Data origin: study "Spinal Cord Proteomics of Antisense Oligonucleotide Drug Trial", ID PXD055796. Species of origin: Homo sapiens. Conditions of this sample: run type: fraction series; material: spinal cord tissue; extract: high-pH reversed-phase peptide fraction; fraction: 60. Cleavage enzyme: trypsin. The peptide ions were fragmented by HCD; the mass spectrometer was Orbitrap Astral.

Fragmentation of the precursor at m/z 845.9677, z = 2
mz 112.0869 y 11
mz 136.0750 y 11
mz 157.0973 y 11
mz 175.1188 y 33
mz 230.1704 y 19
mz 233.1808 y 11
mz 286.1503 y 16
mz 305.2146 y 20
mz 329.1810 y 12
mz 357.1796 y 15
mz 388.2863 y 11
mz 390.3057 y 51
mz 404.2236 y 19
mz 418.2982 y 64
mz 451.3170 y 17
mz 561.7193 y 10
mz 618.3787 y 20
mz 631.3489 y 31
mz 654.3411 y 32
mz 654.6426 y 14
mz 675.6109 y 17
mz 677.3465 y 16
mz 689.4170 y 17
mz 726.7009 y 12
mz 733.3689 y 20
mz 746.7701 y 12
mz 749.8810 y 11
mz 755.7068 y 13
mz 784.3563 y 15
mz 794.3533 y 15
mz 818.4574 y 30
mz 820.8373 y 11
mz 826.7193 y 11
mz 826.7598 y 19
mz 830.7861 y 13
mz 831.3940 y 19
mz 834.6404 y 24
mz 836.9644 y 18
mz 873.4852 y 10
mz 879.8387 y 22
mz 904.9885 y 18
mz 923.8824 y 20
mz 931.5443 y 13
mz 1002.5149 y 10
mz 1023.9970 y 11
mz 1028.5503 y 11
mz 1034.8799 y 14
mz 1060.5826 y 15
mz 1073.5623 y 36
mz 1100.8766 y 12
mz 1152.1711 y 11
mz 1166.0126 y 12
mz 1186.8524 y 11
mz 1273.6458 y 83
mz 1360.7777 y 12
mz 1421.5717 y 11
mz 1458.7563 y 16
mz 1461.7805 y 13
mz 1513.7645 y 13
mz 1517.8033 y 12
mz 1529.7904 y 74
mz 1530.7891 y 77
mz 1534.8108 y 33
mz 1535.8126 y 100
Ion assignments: 112.0869 Imm-R-NH3, 175.1188 y1+, 286.1503 y3-NH3+, 305.2146 tag ion, 329.1810 internal NLT, 357.1796 internal IEN, 390.3057 a1+, 404.2236 y4+, 418.2982 b1+, 618.3787 b3+, 631.3489 y6+, 689.4170 b4+, 818.4574 b5+, 836.9644 p-H2O++, 873.4852 y8+, 931.5443 b6+, 1002.5149 y9+, 1060.5826 b7+, 1073.5623 y10+, 1273.6458 y12+
Best hit: (+304.21)-IAEAEIENLTGAR
Probability: 0.99
Other candidates: nothing close
PTMs: a TMTpro tag on the N-terminus
Chemical formula: C66[13C]7H124N18[15N]2O25
Calculated monoisotopic mass: 1689.9222 Da
Error: -0.8 ppm
Share of listed intensity explained: 38%
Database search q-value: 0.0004
From protein: Deubiquitinase OTUD6B (OTUD6B, Q8N6M0)
Residues: 119-131
Organism: Homo sapiens
Order not shown by the fragments: A2-E3, N8-L9, T10-A12